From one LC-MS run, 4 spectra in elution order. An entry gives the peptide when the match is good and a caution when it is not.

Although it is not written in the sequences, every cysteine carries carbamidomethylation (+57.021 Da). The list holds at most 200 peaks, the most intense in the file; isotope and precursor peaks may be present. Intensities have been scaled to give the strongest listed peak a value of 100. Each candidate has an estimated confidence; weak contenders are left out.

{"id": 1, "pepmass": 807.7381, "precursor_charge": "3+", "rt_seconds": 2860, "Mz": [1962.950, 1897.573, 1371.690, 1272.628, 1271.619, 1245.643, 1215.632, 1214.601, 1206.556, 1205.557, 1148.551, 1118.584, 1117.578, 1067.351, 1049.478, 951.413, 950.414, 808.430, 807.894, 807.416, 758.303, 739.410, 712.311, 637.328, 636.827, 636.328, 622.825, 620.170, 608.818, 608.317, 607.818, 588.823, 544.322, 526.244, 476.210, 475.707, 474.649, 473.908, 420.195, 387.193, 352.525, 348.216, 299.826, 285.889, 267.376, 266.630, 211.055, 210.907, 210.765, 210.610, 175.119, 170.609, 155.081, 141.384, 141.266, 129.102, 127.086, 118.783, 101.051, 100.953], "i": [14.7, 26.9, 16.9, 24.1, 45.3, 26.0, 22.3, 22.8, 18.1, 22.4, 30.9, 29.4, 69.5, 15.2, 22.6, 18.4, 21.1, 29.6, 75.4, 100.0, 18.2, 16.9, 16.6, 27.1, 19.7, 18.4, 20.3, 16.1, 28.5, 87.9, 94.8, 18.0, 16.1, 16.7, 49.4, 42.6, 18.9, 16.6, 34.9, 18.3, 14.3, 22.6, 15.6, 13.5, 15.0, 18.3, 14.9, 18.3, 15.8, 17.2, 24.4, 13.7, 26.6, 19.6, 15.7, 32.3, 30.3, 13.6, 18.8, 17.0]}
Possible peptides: {"M(ox)PPHSQQQVVGPPYGQQQQLR isolated at M+2": "65%", "MPPH(ox)SQQQVVGPPYGQQQQLR isolated at M+2": "10%", "another sequence or form": "25%"}
Too few site-determining ions to place the modification firmly.
Measured neutral mass: 2420.192 Da (M+2 peak)
What each peak is, assuming the first:
175.12,y1
544.32,y4
1117.58,y9
607.82,y10(2+)
636.33,y11(2+)
950.41,b8
475.71,b8(2+)
1049.48,b9
1148.55,b10
1205.56,b11
476.21,b8(2+) 13C
608.32,y10(2+) 13C
608.82,y10(2+) 13C2
636.83,y11(2+) 13C
637.33,y11(2+) 13C2
951.41,b8 13C
1118.58,y9 13C
1206.56,b11 13C

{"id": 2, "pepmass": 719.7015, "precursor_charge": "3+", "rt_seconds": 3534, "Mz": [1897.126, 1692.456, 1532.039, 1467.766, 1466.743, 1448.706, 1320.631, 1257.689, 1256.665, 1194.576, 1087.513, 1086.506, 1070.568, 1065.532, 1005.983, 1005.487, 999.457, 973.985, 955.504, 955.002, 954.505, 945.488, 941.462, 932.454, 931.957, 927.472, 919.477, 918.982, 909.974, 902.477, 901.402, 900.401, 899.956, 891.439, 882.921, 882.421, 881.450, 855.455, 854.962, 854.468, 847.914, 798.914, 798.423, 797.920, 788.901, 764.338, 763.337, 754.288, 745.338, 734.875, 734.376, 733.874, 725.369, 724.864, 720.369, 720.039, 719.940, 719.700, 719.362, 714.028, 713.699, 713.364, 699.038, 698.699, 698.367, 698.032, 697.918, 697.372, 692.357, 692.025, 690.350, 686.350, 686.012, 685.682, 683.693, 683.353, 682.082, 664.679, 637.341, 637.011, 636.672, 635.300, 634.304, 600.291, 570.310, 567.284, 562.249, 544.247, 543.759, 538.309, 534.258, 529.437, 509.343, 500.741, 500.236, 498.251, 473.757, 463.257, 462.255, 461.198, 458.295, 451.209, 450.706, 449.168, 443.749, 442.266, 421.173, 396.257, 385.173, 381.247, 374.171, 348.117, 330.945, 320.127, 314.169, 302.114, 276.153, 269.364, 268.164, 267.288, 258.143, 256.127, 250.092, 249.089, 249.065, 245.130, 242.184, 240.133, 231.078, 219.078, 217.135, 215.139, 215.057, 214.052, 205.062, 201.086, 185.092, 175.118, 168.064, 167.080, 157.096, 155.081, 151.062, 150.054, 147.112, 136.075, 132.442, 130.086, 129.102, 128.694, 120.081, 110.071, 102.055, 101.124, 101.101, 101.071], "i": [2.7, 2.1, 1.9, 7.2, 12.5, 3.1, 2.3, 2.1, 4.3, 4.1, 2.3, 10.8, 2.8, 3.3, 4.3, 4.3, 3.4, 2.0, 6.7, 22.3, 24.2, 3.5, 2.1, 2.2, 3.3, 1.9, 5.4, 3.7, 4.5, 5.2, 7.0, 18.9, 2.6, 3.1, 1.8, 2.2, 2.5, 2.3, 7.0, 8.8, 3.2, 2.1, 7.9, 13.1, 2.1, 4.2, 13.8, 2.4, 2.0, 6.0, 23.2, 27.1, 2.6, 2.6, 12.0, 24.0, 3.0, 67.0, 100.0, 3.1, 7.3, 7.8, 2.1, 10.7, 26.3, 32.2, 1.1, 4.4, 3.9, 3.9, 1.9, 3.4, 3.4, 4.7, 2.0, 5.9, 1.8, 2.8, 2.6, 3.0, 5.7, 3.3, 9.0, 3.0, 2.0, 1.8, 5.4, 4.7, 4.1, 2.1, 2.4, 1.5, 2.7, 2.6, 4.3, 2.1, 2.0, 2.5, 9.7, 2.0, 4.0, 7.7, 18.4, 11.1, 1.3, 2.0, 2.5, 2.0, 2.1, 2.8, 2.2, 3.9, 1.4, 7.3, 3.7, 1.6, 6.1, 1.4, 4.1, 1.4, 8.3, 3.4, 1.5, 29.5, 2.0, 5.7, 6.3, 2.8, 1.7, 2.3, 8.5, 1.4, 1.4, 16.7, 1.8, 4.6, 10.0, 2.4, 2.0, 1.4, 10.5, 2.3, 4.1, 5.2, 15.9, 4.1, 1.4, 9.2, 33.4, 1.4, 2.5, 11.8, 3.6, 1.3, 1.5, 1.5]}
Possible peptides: {"TM(ox)AELKPGLLSVHEGDSVEK isolated at M+1": "99%"}
PTMs: oxidation on M2; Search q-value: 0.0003; Measured neutral mass: 2156.083 Da (M+1 peak); Residues the ladder does not order: P7-L9, G15-D16
What each peak is:
147.11,y1
276.15,y2
462.26,y4
634.30,y6
763.34,y7
900.40,y8
450.71,y8(2+)
999.46,y9
500.24,y9(2+)
1086.51,y10
543.76,y10(2+)
600.29,y11(2+)
1466.74,y14
733.87,y14(2+)
797.92,y15(2+)
854.47,y16(2+)
918.98,y17(2+)
954.51,y18(2+)
636.67,y18(3+)
685.68,y19(3+)
249.09,b2
320.13,b3
449.17,b4
562.25,b5
690.35,b6
1070.57,b10
1256.67,b12
697.37,b13(2+)
847.91,b16(2+)
891.44,b17(2+)
1005.49,b19(2+)
129.10,y1-18
130.09,y1-17
258.14,y2-18
745.34,y7-18
1448.71,y14-18
724.86,y14-18(2+)
725.37,y14-17(2+)
788.90,y15-18(2+)
909.97,y17-18(2+)
945.49,y18-18(2+)
185.09,b2-64
231.08,b2-18
256.13,b3-64
302.11,b3-18
385.17,b4-64
498.25,b5-64
544.25,b5-18
570.31,b11-18(2+)
882.42,b17-18(2+)
931.96,b18-18(2+)
421.17,a4
534.26,a5
698.03,precursor-64(3+)
713.36,precursor-18(3+)
719.36,precursor(3+)
155.08,int. PG
201.09,int. AE
219.08,int. M(ox)A
242.18,int. LK
268.16,int. PGL
314.17,int. AEL
381.25,int. PGLL
396.26,int. LKPG
442.27,int. AELK
102.06,imm(E)
110.07,imm(H)
250.09,b2 13C
451.21,y8(2+) 13C
463.26,y4 13C
500.74,y9(2+) 13C
637.01,y18(3+) 13C
637.34,y18(3+) 13C2
686.01,y19(3+) 13C
686.35,y19(3+) 13C2
698.37,precursor-64(3+) 13C
698.70,precursor-64(3+) 13C2
699.04,precursor-64(3+) 13C3
713.70,precursor-18(3+) 13C
714.03,precursor-18(3+) 13C2
719.70,precursor(3+) 13C
720.04,precursor(3+) 13C2
720.37,precursor(3+) 13C3
734.38,y14(2+) 13C
734.88,y14(2+) 13C2
764.34,y7 13C
798.42,y15(2+) 13C
854.96,y16(2+) 13C
882.92,b17-18(2+) 13C
901.40,y8 13C
919.48,y17(2+) 13C
932.45,b18-18(2+) 13C
955.00,y18(2+) 13C
955.50,y18(2+) 13C2
1005.98,b19(2+) 13C
1087.51,y10 13C

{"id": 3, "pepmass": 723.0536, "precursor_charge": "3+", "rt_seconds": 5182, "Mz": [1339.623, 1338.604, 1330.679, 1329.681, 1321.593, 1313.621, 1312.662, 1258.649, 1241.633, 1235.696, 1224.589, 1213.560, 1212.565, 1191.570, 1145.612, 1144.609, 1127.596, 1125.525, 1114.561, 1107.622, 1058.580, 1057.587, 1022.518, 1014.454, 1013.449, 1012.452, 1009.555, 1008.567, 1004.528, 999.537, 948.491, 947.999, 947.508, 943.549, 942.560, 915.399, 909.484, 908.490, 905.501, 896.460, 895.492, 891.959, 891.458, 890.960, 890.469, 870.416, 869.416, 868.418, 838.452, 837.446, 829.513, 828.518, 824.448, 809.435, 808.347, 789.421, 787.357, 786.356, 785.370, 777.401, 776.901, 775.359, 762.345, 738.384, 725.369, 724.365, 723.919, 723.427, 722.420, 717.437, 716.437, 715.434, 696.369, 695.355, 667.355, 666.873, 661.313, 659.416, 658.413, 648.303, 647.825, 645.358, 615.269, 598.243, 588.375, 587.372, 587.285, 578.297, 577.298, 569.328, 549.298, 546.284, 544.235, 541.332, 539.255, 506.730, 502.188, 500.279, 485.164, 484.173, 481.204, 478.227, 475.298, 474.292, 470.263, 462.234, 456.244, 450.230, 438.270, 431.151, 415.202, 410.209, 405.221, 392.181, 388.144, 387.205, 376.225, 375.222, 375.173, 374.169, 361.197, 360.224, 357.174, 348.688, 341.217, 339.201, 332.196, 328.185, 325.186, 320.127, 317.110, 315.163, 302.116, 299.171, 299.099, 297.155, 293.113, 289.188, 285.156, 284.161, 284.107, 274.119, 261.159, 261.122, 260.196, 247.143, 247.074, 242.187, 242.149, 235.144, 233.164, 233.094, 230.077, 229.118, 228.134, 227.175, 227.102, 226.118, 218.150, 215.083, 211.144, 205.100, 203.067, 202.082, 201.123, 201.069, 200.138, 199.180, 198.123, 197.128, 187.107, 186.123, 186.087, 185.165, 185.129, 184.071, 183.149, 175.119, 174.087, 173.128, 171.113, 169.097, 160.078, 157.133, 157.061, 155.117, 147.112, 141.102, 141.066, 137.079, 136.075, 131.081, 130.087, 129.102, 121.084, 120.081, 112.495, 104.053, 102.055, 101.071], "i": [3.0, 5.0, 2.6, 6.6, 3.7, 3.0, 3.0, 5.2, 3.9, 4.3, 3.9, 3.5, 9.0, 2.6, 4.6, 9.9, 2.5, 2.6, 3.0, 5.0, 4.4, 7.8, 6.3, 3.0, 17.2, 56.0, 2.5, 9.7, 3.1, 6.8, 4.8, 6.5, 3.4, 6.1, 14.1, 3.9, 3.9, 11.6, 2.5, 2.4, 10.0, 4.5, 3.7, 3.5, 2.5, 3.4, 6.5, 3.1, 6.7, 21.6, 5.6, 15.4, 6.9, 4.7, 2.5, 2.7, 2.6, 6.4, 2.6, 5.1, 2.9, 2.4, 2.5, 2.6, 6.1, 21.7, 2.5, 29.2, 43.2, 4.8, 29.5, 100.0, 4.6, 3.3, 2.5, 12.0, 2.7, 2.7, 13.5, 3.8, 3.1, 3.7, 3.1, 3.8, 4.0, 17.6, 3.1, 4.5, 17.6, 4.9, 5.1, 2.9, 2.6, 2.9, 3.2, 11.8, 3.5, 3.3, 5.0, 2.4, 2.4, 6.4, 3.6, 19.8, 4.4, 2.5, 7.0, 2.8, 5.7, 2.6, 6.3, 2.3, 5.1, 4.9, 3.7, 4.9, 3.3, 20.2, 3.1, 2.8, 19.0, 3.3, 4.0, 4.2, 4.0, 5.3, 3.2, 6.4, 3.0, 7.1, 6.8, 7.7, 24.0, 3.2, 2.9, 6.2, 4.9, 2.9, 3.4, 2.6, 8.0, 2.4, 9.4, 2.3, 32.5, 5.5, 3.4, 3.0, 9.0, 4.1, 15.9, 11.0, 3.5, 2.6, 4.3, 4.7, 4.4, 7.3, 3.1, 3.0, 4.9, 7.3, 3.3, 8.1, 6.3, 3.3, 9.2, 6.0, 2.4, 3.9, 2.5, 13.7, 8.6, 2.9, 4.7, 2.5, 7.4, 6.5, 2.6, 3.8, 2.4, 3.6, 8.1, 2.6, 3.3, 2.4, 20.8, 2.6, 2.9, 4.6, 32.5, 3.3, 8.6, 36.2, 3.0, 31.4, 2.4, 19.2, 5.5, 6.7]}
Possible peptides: {"GKEYVFIANSDNLGAIVDLK isolated at M+1": "99%"}
PTMs: none; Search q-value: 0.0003; Measured neutral mass: 2166.139 Da (M+1 peak); Residues the ladder does not order: G1-K2, F6-I7
What each peak is:
147.11,y1
260.20,y2
375.22,y3
474.29,y4
587.37,y5
658.41,y6
715.43,y7
828.52,y8
942.56,y9
1057.59,y10
1144.61,y11
1258.65,y12
1329.68,y13
186.12,b2
315.16,b3
478.23,b4
577.30,b5
837.45,b7
908.49,b8
1022.52,b9
1224.59,b11
896.46,b17(2+)
129.10,y1-18
130.09,y1-17
242.19,y2-18
1127.60,y11-17
1241.63,y12-17
1312.66,y13-17
169.10,b2-17
297.16,b3-18
890.47,b8-18
1004.53,b9-18
546.28,b10-18(2+)
1321.59,b12-17
661.31,b12-17(2+)
450.23,a4
549.30,a5
157.13,int. IA-28
171.11,int. LG
174.09,int. NS-28
184.07,int. NS-18
185.13,int. IA
186.09,int. AN
200.14,int. NL-28
201.12,int. DL-28
202.08,int. NS
203.07,int. SD
228.13,int. NL
229.12,int. DL
230.08,int. DN
233.16,int. FI-28
242.15,int. LGA
247.14,int. VF
261.16,int. FI
285.16,int. NLG
293.11,int. EY
299.10,int. NSD-18
299.17,int. IAN
317.11,int. NSD
328.19,int. IVD
332.20,int. FIA
341.22,int. GAIV
360.22,int. VFI
374.17,int. EYV-18
388.14,int. ANSD
392.18,int. EYV
410.21,int. YVF
431.15,int. NSDN
102.06,imm(E)
120.08,imm(F)
136.08,imm(Y)
121.08,imm(F) 13C
137.08,imm(Y) 13C
376.23,y3 13C
475.30,y4 13C
578.30,b5 13C
588.38,y5 13C
659.42,y6 13C
716.44,y7 13C
717.44,y7 13C2
838.45,b7 13C
1145.61,y11 13C
1330.68,y13 13C

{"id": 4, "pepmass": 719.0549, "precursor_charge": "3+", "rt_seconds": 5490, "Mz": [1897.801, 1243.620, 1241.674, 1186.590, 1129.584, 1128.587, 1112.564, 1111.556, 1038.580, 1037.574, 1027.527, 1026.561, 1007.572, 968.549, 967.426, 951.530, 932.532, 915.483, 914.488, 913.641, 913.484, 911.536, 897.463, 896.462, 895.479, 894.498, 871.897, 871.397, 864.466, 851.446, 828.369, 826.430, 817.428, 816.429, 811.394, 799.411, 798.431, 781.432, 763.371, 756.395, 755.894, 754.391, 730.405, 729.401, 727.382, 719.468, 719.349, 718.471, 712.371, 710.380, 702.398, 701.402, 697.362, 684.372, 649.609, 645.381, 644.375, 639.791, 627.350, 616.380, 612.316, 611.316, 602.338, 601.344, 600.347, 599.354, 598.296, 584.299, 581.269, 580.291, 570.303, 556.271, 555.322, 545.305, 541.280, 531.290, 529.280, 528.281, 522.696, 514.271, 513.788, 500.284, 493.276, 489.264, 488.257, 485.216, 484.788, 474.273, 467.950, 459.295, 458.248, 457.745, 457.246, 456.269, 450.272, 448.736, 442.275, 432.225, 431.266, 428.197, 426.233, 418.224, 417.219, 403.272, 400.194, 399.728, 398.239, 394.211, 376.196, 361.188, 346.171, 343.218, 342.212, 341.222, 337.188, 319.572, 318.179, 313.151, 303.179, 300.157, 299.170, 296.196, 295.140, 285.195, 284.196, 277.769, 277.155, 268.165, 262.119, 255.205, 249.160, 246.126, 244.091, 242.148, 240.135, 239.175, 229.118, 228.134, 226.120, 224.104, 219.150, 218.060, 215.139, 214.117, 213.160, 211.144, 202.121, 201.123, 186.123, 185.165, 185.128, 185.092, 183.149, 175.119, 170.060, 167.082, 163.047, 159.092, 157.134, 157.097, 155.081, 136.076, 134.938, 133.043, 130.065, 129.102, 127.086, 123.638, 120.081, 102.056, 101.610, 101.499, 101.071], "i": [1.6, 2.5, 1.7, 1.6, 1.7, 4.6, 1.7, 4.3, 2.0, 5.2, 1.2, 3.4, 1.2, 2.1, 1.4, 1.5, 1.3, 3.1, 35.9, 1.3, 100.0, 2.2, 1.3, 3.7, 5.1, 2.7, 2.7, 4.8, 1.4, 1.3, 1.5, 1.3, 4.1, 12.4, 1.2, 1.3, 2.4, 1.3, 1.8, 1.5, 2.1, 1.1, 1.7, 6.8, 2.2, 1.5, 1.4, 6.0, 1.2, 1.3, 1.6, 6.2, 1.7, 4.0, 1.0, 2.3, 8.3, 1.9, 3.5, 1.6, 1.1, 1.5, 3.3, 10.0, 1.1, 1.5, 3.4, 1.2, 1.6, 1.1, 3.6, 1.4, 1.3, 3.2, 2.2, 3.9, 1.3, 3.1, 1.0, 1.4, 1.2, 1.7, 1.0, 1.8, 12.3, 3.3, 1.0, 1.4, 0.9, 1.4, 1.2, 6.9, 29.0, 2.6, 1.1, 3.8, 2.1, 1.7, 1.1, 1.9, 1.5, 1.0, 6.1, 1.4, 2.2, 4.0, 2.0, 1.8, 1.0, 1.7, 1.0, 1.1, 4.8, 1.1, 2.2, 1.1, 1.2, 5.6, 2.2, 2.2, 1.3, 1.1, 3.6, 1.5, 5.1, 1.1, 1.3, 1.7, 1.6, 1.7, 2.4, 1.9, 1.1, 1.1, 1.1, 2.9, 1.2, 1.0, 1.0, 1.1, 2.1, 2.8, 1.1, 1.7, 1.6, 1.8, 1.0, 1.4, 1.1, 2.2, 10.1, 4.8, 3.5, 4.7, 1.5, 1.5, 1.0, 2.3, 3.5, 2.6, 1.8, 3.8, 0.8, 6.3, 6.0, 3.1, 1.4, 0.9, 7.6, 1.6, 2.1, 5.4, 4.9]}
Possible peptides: {"IAVFNVGPLGCIPSQLANQR isolated at M+1": "99%"}
PTMs: only the fixed ones; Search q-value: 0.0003; Measured neutral mass: 2154.143 Da (M+1 peak); Residues the ladder does not order: I1-A2, P8-L9
What each peak is:
175.12,y1
303.18,y2
417.22,y3
488.26,y4
601.34,y5
729.40,y6
816.43,y7
913.48,y8
457.25,y8(2+)
1026.56,y9
513.79,y9(2+)
1186.59,y10
1243.62,y11
727.38,y13(2+)
755.89,y14(2+)
185.13,b2
284.20,b3
431.27,b4
545.31,b5
644.38,b6
701.40,b7
911.54,b9
968.55,b10
1128.59,b11
1241.67,b12
400.19,y3-17
712.37,y6-17
798.43,y7-18
799.41,y7-17
895.48,y8-18
896.46,y8-17
448.74,y8-17(2+)
528.28,b5-17
627.35,b6-17
684.37,b7-17
781.43,b8-17
894.50,b9-17
951.53,b10-17
1111.56,b11-17
157.13,a2
403.27,a4
616.38,a6
127.09,int. GP-28
129.10,int. VG-28
155.08,int. GP
157.10,int. VG
167.08,int. PS-18
183.15,int. PL-28
185.09,int. PS
186.12,int. NV-28
211.14,int. PL
214.12,int. NV
218.06,int. GC
242.15,int. QL
262.12,int. FN
268.17,int. GPL
295.14,int. PSQ-18
299.17,int. LAN
313.15,int. PSQ
318.18,int. AVF
361.19,int. VFN
426.23,int. IPSQ
428.20,int. PLGC
432.23,int. AVFN
541.28,int. PLGCI
611.32,int. PSQLAN
101.07,imm(Q)
120.08,imm(F)
133.04,imm(C(cam))
418.22,y3 13C
457.75,y8(2+) 13C
458.25,y8(2+) 13C2
489.26,y4 13C
529.28,b5-17 13C
612.32,int. PSQLAN 13C
645.38,b6 13C
730.41,y6 13C
756.40,y14(2+) 13C
817.43,y7 13C
897.46,y8-17 13C
914.49,y8 13C
1112.56,b11-17 13C
1129.58,b11 13C

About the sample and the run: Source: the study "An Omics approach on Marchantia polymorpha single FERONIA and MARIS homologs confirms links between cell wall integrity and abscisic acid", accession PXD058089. The sample comes from Marchantia polymorpha. Sample conditions: run type: fraction series; material: thallus with rhizoids; pooled conditions: Tak-1, Tak-2, Mpfer-1, Mpmri-1; extract: strong cation exchange fractionation; fraction: SCX fraction 8. The digestion used trypsin. Instrument: Q Exactive Plus, HCD.